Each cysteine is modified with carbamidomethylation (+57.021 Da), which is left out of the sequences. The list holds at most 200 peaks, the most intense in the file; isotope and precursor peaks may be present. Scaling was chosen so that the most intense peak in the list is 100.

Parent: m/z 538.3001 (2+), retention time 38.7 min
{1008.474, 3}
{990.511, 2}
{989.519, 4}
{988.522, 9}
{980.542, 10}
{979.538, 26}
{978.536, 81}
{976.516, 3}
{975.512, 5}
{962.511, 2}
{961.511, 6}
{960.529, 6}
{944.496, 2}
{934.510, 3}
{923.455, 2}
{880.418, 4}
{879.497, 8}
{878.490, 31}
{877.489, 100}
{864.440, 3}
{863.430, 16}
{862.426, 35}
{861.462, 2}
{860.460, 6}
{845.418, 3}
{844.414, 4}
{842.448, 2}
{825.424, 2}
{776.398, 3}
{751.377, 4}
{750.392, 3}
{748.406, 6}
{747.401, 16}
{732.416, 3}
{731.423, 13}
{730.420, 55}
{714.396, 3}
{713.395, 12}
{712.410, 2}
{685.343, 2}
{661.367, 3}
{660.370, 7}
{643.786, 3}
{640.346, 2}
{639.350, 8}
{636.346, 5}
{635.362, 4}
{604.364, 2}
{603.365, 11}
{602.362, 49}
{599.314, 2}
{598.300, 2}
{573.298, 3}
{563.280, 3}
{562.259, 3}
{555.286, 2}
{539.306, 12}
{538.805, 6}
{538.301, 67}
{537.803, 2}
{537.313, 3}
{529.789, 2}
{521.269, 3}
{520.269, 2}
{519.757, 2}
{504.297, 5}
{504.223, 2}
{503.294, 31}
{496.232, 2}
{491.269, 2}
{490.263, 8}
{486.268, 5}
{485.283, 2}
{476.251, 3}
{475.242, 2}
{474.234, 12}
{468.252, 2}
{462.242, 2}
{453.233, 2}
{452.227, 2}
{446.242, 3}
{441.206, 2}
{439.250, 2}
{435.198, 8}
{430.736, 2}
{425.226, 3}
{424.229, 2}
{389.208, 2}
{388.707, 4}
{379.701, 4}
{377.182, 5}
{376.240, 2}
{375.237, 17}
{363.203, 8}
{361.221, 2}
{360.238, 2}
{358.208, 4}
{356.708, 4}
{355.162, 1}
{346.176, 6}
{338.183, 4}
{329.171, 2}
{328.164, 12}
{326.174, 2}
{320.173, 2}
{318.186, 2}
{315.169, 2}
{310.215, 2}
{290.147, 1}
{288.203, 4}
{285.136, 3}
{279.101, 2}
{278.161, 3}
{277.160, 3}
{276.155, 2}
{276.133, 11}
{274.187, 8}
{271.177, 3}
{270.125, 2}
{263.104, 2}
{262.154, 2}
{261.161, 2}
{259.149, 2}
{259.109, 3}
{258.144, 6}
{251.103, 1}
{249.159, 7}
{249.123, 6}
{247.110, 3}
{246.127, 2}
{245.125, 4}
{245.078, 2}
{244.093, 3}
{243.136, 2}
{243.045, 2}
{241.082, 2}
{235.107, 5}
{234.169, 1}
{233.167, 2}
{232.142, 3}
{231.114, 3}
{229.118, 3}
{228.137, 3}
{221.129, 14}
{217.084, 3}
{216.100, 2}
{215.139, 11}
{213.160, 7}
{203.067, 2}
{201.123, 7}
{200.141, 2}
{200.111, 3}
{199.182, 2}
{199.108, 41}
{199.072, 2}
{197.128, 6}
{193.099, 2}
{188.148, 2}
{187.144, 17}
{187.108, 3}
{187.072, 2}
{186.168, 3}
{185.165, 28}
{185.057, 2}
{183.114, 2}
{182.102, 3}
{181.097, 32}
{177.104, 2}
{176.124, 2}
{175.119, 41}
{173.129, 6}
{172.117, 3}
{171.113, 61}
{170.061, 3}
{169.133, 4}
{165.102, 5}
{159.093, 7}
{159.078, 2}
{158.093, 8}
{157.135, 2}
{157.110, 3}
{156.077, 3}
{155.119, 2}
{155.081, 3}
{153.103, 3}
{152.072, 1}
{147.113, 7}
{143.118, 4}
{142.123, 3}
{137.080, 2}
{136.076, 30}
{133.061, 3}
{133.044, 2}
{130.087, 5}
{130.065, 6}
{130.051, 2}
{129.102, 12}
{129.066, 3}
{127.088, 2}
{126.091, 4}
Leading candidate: PTFQVQSIR
Est. probability: 99%
PTMs: none | Explained intensity: 61% | Backbone bonds with an ion: 8 of 8 | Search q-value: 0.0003 | Protein match: Beta-crystallin A4 (CRYBA4, P53673) | Protein positions: 184-192 | Neutral mass: 1074.586 Da | Peptide ends: one end was not made by the enzyme | Order taken from the database: none
Matched peaks: 175.12 y_1 | 288.20 y_2 | 375.24 y_3 | 503.29 y_4 | 602.36 y_5 | 730.42 y_6 | 877.49 y_7 | 439.25 y_7^2 | 978.54 y_8 | 199.11 b_2 | 346.18 b_3 | 474.23 b_4 | 573.30 b_5 | 157.11 y_1-H2O | 158.09 y_1-NH3 | 271.18 y_2-NH3 | 358.21 y_3-NH3 | 485.28 y_4-H2O | 486.27 y_4-NH3 | 712.41 y_6-H2O | 713.40 y_6-NH3 | 356.71 y_6-H2O^2 | 860.46 y_7-NH3 | 430.74 y_7-NH3^2 | 960.53 y_8-H2O | 961.51 y_8-NH3 | 181.10 b_2-H2O | 328.16 b_3-H2O | 171.11 a_2 | 446.24 a_4 | 529.79 prec-NH3^2 | 538.30 prec^2 | 173.13 internal-SI-CO | 183.11 internal-SI-H2O | 201.12 internal-SI | 216.10 internal-QS | 221.13 internal-TF-CO | 231.11 internal-TF-H2O | 249.12 internal-TF | 276.13 internal-FQ | 315.17 internal-VQS | 377.18 internal-TFQ | 476.25 internal-TFQV | 172.12 a_2 iso1 | 176.12 y_1 iso1 | 182.10 b_2-H2O iso1 | 200.11 b_2 iso1 | 376.24 y_3 iso1 | 475.24 b_4 iso1 | 504.30 y_4 iso1 | 538.81 prec^2 iso1 | 603.37 y_5 iso1 | 604.36 y_5 iso2 | 714.40 y_6-NH3 iso1 | 731.42 y_6 iso1 | 861.46 y_7-NH3 iso1 | 878.49 y_7 iso1 | 879.50 y_7 iso2 | 962.51 y_8-NH3 iso1 | 979.54 y_8 iso1 | 980.54 y_8 iso2

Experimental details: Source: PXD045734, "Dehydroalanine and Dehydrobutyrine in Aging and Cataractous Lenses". The sample was taken from Homo sapiens. Recorded for this sample: material: lens fiber cells; extract: urea-insoluble fraction; lens region: outer nucleus. Peptides were generated by digestion with trypsin. For these measurements the instrument was Q Exactive and fragmentation was done by HCD.